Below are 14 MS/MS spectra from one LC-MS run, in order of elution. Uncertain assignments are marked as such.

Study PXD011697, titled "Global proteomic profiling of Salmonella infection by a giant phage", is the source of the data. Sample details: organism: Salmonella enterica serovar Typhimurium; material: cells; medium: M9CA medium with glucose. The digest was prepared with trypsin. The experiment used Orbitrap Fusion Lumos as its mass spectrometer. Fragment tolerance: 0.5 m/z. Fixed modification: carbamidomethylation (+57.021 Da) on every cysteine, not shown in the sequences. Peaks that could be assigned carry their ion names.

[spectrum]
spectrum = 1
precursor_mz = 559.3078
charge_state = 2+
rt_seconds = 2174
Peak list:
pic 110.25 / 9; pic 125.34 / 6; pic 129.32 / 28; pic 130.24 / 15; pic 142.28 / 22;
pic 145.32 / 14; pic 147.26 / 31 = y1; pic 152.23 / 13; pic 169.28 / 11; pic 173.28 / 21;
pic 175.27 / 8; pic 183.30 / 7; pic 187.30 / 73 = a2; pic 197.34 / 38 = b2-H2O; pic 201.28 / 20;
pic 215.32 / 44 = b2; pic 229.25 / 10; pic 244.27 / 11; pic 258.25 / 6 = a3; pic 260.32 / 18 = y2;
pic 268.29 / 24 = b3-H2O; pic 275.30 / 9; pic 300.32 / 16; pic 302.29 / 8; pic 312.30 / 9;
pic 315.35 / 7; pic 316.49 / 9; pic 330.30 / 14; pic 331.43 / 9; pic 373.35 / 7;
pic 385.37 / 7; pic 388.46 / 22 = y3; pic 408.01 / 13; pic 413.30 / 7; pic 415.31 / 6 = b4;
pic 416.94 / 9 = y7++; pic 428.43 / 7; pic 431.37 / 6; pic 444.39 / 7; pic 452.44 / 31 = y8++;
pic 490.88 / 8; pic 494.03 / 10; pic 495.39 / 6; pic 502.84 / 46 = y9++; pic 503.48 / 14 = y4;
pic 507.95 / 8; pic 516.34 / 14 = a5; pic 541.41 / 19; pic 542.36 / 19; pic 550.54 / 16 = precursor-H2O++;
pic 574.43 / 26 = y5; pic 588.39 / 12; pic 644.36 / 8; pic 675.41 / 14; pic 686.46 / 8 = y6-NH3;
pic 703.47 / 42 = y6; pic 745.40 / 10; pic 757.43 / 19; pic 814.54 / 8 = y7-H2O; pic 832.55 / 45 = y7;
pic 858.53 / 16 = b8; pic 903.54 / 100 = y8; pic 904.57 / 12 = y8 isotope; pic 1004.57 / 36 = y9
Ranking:
- LTAEEADKIK (0.99)
Modifications: none
Molecular formula: C48H84N12O18
Precursor error: -1.4 ppm
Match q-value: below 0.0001
Residues whose order the peaks leave open: none

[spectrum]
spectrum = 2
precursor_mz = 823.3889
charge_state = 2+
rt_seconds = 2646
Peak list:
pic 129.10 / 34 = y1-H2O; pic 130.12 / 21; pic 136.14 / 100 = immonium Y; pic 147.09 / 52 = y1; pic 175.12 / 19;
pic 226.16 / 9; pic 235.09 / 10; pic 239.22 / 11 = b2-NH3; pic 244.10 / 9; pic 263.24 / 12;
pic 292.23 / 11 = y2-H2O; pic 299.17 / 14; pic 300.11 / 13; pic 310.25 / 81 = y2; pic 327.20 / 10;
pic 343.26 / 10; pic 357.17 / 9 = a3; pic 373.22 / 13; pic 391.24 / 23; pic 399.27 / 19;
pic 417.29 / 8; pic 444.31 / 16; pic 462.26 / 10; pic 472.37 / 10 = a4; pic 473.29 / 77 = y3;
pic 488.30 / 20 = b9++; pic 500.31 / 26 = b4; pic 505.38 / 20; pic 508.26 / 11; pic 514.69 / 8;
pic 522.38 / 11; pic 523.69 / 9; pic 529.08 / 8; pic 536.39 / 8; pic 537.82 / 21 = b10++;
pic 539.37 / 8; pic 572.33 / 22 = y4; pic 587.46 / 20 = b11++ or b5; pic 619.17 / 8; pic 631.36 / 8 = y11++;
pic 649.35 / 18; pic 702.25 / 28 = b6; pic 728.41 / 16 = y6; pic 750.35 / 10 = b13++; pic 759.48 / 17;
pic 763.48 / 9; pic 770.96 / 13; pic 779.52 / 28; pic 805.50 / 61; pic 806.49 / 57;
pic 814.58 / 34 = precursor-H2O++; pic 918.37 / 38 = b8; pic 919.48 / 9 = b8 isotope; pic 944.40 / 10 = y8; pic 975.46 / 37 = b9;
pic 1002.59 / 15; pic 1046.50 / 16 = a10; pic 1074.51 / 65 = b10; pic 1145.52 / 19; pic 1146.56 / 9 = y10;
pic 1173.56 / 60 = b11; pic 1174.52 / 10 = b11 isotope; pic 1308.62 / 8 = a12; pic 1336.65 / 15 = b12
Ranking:
- VREDSDTDGVVYYK (0.99)
Modifications: none
Molecular formula: C71H108N18O27
Precursor error: +0.1 ppm
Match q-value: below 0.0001
Residues whose order the peaks leave open: V1-E3, S5-D6, T7-D8

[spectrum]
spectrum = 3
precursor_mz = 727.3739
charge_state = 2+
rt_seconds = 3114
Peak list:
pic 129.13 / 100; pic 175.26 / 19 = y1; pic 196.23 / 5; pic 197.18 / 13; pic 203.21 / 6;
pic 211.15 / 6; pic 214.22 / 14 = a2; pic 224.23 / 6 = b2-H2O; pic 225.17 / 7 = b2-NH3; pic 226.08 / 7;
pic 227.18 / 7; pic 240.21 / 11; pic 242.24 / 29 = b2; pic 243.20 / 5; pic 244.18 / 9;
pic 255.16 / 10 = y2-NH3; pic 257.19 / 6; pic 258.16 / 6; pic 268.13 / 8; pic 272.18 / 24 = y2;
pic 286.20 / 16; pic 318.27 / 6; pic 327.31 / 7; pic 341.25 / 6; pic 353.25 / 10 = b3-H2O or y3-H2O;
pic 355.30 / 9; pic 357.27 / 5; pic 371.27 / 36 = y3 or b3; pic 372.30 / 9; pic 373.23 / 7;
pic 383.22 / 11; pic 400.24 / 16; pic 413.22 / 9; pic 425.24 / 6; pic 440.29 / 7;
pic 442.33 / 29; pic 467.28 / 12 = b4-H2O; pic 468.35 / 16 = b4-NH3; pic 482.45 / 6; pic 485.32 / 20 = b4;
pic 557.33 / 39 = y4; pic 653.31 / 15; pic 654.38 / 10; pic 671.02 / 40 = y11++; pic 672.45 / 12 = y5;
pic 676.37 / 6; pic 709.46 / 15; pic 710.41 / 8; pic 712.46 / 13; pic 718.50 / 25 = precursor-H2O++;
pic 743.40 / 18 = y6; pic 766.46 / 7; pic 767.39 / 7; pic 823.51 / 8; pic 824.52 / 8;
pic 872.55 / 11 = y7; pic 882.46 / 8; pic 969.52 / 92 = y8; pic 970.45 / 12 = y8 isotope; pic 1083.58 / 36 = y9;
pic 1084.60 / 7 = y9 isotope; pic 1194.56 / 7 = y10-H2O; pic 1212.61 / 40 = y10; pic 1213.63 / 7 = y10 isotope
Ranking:
- IKENPEADWVPR (0.99)
Modifications: none
Molecular formula: C65H100N18O20
Precursor error: -2.0 ppm
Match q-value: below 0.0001
Residues whose order the peaks leave open: W9-V10

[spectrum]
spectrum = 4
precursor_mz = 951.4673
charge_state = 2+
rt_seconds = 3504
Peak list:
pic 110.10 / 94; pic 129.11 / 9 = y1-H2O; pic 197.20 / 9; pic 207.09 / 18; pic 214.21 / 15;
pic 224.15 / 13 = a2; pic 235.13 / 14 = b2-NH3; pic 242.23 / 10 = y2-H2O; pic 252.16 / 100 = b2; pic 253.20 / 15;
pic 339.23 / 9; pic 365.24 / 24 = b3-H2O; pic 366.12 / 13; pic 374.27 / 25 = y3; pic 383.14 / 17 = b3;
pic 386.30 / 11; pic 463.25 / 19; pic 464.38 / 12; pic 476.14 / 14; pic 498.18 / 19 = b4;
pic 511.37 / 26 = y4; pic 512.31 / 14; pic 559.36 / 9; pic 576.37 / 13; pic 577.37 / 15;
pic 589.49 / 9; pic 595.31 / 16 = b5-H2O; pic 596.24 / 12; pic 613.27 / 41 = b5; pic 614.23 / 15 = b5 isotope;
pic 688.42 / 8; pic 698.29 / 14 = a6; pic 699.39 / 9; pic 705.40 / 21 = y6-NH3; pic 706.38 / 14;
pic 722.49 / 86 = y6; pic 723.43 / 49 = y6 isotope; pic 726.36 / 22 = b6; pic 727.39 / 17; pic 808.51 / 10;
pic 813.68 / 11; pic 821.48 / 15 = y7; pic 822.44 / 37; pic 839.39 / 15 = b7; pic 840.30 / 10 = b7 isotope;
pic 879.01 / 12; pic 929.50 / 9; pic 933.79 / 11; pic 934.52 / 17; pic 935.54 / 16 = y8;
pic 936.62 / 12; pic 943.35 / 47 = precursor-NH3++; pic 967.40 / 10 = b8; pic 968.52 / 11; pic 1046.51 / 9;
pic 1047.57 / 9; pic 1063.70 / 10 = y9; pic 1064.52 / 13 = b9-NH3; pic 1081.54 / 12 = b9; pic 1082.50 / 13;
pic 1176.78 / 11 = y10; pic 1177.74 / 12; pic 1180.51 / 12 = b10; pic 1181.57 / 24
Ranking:
- HNMDDILQNVPNHNIK (0.99)
Modifications: none
Molecular formula: C80H128N26O26S
Precursor error: -0.7 ppm
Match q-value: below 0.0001
Residues whose order the peaks leave open: H1-N2, P11-N12, N14-K16

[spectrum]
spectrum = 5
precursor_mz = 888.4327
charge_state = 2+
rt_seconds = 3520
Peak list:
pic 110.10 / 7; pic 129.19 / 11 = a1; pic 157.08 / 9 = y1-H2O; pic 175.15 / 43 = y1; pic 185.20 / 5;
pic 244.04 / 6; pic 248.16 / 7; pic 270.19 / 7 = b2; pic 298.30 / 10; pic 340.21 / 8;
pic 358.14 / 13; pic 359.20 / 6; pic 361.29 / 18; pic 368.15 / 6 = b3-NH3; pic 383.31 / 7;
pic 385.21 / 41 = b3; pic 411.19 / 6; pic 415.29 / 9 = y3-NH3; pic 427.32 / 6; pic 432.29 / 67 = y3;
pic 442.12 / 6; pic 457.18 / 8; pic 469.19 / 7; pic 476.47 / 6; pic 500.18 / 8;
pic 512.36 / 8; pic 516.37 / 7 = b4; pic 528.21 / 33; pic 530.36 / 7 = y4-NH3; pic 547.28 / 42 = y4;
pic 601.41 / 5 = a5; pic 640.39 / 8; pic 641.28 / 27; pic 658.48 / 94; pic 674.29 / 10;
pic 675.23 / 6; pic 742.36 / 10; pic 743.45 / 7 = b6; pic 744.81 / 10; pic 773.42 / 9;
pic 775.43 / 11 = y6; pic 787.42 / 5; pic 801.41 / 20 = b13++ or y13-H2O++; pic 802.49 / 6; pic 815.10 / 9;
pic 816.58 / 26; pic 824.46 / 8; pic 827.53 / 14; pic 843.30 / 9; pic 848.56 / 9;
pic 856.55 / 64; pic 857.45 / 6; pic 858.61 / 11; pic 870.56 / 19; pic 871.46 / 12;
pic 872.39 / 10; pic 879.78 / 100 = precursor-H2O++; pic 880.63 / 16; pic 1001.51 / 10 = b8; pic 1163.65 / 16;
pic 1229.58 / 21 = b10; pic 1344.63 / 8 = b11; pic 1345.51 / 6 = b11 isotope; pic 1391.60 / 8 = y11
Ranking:
- RLDMLNEELDDKER (0.99)
Modifications: none
Molecular formula: C72H122N22O28S
Precursor error: -0.6 ppm
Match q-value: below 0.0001
Residues whose order the peaks leave open: R1-L2, L5-N6, L9-D10, K12-E13

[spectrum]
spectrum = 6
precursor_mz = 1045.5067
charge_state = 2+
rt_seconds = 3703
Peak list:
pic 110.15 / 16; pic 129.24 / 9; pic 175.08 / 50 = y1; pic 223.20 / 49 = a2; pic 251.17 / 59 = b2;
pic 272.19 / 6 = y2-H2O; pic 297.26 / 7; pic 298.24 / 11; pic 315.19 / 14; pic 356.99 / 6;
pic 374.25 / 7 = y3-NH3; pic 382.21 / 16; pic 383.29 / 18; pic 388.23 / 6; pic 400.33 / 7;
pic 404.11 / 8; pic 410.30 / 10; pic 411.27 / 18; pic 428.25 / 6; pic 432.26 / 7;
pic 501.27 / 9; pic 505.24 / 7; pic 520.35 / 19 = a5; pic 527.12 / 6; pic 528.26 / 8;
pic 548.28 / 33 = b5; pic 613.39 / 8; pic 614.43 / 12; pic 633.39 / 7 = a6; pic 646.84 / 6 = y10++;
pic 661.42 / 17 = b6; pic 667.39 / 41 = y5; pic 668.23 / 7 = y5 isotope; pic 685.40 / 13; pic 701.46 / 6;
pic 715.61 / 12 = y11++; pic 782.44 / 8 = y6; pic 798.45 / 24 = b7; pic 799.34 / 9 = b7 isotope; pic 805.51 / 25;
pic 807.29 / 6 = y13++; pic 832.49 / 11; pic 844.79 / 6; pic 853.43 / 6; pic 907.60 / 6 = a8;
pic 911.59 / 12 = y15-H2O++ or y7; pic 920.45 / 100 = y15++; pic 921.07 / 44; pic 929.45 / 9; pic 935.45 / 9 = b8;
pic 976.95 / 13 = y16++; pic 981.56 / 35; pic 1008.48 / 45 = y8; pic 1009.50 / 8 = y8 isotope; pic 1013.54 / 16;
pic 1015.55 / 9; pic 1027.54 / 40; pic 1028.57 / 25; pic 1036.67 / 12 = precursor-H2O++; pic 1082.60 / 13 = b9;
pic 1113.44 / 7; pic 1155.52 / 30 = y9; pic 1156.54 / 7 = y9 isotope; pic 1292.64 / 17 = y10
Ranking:
- HLPEAIHHFPEDYITDR (0.99)
Modifications: none
Molecular formula: C95H136N26O28
Precursor error: -1.4 ppm
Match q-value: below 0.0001
Residues whose order the peaks leave open: P3-E4, P10-E11, Y13-D16

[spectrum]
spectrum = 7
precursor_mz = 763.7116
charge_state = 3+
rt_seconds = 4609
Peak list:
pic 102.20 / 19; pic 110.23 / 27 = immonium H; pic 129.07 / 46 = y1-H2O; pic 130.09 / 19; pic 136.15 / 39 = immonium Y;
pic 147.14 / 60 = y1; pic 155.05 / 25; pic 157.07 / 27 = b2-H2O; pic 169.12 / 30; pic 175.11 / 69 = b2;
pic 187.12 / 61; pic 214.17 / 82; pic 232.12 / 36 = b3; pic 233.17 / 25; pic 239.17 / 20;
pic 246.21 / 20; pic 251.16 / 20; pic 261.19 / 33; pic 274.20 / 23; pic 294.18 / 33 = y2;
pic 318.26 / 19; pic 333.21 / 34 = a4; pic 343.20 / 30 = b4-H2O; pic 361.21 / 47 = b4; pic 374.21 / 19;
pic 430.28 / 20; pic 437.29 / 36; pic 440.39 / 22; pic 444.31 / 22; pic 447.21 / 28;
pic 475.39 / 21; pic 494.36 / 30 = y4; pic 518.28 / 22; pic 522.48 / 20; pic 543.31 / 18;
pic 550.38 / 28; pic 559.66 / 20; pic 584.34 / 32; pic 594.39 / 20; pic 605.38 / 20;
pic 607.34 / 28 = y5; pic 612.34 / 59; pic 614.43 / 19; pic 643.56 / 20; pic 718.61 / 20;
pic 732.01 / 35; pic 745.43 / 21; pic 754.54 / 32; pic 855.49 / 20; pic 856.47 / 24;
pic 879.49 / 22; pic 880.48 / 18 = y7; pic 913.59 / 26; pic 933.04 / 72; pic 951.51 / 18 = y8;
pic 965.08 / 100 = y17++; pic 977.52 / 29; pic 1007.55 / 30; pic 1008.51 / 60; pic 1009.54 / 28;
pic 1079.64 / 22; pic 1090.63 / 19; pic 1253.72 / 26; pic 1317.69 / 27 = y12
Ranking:
- SSGEPYITHPVAVACILAEM[+15.9949]K (0.99)
Modifications: oxidation on M20
Molecular formula: C100H161N25O32S2
Precursor error: -2.2 ppm
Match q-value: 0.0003
Residues whose order the peaks leave open: P5-H9, P10-V13, C15-I16, A18-E19

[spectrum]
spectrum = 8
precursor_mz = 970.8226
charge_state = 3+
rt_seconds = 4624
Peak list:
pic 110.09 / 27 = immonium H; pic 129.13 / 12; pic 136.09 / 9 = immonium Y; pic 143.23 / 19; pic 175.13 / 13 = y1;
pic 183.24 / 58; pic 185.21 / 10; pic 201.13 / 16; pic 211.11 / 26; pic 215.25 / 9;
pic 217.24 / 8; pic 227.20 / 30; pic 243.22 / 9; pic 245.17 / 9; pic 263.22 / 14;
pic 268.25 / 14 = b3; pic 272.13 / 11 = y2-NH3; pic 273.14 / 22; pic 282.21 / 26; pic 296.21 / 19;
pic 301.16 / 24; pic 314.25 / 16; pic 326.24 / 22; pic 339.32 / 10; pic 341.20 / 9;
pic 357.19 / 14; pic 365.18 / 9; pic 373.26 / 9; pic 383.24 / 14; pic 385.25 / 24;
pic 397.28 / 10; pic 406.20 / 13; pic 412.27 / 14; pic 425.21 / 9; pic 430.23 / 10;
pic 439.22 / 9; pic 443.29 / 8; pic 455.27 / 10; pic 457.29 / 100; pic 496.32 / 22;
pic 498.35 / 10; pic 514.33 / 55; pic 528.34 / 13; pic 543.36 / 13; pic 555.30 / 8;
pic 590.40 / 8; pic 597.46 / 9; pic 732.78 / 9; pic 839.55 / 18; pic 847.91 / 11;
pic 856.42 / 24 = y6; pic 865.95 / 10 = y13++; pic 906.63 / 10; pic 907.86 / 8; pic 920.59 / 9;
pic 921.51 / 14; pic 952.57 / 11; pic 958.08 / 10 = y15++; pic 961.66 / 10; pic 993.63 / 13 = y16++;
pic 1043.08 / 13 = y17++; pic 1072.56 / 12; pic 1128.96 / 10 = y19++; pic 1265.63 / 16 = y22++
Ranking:
- GIPIATTTAVALAEHHDKDLPYCFNR (0.90)
Modifications: only the fixed ones
Molecular formula: C129H200N36O39S
Precursor error: -1.2 ppm
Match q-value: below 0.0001
Residues whose order the peaks leave open: G1-P3, A5-T7, T8-A9, L12-A13, E14-L20, P21-N25

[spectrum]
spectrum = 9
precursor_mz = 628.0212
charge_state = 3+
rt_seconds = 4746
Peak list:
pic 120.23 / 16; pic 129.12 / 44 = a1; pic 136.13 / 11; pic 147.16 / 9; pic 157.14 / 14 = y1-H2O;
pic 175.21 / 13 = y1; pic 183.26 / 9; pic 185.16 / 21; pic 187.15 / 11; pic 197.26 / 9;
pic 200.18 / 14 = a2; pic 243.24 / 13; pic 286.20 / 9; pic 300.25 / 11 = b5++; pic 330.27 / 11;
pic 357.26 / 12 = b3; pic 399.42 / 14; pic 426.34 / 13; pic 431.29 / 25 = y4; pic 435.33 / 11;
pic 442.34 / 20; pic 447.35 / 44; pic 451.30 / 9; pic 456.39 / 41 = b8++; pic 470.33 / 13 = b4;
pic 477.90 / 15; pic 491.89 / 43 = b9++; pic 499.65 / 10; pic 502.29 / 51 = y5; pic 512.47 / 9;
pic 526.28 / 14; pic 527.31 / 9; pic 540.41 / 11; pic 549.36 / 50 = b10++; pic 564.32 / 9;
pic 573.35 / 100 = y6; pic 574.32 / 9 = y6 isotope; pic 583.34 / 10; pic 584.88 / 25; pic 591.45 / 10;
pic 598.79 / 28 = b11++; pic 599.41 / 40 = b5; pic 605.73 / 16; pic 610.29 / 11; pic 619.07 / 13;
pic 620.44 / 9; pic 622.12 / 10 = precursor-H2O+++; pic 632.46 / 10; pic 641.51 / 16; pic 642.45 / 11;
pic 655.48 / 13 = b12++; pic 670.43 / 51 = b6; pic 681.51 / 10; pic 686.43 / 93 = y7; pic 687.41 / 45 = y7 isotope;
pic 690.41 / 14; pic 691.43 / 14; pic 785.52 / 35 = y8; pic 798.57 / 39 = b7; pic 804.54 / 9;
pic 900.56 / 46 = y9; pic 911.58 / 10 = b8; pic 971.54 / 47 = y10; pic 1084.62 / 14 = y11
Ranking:
- RAELEAKLADVLAAANAR (0.99)
Modifications: none
Molecular formula: C80H140N26O26
Precursor error: -0.8 ppm
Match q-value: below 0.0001
Residues whose order the peaks leave open: R1-E3, A15-A17

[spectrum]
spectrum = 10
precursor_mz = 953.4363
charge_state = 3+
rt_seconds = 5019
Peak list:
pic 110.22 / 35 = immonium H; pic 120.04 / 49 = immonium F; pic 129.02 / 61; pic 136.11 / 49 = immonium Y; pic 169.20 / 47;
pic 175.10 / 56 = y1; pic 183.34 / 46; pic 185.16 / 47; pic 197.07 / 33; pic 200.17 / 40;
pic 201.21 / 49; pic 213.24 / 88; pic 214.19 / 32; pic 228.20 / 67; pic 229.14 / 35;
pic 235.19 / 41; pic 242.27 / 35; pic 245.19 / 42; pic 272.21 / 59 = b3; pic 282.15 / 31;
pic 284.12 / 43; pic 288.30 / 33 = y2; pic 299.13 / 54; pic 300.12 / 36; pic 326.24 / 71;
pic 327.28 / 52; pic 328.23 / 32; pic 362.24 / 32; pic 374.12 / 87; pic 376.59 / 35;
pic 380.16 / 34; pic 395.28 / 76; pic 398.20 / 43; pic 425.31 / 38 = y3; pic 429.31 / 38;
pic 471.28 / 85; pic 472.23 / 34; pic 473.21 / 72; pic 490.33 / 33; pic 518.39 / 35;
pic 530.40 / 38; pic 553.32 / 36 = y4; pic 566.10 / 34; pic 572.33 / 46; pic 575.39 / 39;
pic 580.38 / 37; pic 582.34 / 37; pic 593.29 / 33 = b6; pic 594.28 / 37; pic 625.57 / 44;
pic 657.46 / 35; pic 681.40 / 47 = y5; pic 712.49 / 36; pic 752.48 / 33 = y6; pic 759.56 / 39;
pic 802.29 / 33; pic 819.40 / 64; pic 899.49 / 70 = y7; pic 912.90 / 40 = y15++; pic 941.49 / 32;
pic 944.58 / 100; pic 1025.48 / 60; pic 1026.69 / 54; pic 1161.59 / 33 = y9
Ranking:
- GDVYTGLQAETFNDADFDFAQQHLR (0.90)
Modifications: none
Molecular formula: C126H180N34O43
Precursor error: -2.5 ppm
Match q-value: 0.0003
Residues whose order the peaks leave open: G1-V3, Y4-G6, L7-E10, T11-D16, F17-D18

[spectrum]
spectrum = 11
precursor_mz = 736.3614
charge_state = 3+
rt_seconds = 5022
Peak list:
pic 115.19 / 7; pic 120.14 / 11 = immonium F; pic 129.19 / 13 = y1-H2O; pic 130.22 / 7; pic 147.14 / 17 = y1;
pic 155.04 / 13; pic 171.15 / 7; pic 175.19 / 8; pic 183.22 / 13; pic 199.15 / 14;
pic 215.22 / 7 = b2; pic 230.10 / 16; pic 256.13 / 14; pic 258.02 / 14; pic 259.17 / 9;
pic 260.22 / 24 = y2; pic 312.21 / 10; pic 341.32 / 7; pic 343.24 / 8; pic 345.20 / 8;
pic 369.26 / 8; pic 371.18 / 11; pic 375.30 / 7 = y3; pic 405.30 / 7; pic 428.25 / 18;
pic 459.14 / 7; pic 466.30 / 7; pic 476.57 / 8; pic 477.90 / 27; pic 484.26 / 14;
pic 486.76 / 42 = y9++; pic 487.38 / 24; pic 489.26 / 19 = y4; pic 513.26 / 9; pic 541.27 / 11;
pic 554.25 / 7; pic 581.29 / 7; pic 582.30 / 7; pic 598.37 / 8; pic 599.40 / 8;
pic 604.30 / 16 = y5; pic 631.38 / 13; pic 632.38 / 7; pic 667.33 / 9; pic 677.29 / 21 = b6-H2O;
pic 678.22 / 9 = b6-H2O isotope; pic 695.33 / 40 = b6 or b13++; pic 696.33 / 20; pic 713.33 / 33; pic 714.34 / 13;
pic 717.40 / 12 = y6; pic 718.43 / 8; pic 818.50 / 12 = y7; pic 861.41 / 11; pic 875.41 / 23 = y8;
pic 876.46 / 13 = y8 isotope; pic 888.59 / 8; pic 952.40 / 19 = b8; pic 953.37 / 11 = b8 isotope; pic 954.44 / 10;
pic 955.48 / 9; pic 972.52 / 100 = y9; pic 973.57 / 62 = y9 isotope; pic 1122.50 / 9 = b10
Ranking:
- LTEM[+15.9949]GFPCIGLPGTIDNDIK (0.99)
Modifications: oxidation on M4
Molecular formula: C96H155N23O32S2
Precursor error: -1.2 ppm
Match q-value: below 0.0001
Residues whose order the peaks leave open: L1-T2, E3-C8, I9-G10

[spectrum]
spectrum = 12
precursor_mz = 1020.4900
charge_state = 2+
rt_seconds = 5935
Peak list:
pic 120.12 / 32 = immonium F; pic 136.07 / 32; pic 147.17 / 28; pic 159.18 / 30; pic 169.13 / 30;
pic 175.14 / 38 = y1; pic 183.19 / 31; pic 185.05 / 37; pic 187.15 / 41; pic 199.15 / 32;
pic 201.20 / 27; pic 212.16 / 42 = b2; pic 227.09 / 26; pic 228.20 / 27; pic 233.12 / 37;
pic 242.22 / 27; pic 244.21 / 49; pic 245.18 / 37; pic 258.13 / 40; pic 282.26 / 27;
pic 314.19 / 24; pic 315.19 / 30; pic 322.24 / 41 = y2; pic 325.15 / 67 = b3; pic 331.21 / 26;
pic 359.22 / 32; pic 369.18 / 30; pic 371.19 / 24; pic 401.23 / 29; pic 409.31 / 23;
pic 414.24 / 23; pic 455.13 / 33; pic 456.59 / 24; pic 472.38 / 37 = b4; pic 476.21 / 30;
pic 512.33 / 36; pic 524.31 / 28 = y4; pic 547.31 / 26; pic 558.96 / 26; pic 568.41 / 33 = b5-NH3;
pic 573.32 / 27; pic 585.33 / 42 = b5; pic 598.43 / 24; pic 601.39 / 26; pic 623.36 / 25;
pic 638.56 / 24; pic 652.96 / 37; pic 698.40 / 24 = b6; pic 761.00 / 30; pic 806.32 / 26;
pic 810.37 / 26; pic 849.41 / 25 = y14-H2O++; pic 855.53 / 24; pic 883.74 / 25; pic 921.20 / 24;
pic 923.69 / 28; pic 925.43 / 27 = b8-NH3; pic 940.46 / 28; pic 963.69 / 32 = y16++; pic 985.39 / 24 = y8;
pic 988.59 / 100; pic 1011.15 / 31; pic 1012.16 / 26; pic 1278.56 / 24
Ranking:
- NPLFLLDEIDKMSSDM[+15.9949]R (0.98)
Modifications: oxidation on M16
Molecular formula: C87H142N22O30S2
Precursor error: -2.4 ppm
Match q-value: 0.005
Residues whose order the peaks leave open: D7-I9, D10-S13, S14-D15

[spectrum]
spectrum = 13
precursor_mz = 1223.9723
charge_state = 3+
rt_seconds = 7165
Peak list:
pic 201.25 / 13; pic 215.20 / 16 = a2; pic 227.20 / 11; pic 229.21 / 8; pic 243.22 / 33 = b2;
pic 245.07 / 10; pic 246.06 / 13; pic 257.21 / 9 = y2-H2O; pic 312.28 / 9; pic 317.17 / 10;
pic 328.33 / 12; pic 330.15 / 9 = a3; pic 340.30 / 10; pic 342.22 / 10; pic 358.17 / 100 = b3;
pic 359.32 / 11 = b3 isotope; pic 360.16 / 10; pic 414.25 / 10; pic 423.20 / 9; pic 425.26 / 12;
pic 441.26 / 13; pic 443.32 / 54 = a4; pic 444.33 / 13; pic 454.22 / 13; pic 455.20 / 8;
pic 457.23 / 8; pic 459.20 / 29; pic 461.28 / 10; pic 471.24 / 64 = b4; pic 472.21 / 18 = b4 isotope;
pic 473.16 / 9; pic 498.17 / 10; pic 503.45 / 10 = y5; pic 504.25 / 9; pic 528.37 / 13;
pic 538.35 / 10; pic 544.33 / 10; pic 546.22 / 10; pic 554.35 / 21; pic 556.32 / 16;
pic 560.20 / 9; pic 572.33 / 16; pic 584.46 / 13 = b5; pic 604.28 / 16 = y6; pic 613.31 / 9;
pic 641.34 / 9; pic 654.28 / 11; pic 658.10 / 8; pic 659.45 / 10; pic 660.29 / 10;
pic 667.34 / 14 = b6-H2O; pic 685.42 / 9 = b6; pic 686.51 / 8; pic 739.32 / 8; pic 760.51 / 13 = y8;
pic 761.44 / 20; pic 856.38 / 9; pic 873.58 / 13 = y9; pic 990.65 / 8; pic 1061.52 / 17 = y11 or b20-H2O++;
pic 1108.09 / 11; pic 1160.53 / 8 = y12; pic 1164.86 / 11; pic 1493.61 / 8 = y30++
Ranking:
- LEDIITPM[+15.9949]DVSIIGCVVNGPGEALVSTLGVTGGNKK (0.45)
- LEDLITPM[+15.9949]DVSIIGCVVNGPGEALVSTLGVTGGNKK (0.45)

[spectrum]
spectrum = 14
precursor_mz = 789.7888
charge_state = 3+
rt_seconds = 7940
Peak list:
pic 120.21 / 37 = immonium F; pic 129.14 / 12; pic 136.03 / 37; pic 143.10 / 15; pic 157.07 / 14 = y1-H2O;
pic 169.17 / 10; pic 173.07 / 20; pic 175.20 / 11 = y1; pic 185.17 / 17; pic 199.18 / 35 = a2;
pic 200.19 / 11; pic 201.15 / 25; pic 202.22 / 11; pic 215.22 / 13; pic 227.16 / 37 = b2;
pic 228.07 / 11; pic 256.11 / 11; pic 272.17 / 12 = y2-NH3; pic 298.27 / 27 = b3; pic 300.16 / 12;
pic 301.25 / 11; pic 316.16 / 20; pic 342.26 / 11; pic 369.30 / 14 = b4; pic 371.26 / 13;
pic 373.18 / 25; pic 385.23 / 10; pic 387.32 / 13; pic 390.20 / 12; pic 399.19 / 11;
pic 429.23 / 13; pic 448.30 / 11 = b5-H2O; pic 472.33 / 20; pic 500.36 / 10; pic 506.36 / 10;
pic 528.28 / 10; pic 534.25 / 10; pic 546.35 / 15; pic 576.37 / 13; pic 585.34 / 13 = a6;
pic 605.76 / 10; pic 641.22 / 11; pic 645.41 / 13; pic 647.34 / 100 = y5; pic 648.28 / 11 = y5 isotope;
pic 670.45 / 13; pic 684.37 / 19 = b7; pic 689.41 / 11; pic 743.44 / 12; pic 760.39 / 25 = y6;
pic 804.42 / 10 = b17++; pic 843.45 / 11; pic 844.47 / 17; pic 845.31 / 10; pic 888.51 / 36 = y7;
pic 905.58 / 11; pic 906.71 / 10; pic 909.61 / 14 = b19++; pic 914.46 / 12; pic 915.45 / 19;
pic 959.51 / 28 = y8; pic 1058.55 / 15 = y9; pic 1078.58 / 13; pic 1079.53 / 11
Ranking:
- IIAAPFAIVGSIGVVAQIPNFNR (0.90)
Modifications: none
Molecular formula: C111H179N29O28
Precursor error: -1.2 ppm
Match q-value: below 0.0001
Residues whose order the peaks leave open: P5-A7, I8-V14, N20-N22